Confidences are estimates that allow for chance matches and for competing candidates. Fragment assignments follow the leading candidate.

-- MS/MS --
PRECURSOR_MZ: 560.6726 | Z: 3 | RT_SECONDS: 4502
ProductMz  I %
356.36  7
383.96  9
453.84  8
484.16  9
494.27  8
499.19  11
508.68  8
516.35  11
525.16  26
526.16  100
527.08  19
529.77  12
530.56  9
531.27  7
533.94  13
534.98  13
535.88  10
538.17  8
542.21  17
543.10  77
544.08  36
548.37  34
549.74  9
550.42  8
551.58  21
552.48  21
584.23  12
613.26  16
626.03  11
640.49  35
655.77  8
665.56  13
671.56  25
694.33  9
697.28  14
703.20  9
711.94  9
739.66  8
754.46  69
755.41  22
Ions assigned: 499.19 is y4-NH3, 516.35 is y4, 613.26 is y5 or b6, 640.49 is y12++, 694.33 is b7-H2O, 754.46 is y14++
Best match: TADILVVGIGKPELVR [99%]
Calculated mass: 1678.9982 Da
Precursor mass error: -1.3 ppm
Bond coverage: 3 of 15
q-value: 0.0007

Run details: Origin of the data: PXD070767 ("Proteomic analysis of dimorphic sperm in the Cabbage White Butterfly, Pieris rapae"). Sample: Pieris rapae rapae. Recorded for this sample: health: wild-caught adult male. Digest: trypsin. The peptide ions were fragmented by CID; the mass spectrometer was Orbitrap Fusion Lumos. Expect fragment mass errors of up to 0.5 m/z.